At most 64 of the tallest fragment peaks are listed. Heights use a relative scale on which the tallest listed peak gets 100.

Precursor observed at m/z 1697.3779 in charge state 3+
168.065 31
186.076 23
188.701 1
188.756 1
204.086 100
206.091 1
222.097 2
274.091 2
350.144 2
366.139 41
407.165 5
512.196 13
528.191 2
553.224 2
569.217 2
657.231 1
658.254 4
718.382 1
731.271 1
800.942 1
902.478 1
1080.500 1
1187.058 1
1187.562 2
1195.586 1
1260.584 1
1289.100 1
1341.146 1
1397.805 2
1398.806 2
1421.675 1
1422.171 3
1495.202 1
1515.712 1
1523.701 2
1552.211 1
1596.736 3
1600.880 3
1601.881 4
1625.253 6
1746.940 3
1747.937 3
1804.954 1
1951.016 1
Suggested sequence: unidentified

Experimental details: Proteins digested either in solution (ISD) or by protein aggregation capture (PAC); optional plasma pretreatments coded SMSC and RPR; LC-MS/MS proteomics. Proteins were subjected to digestion with trypsin. The technique used to fragment the peptides was HCD.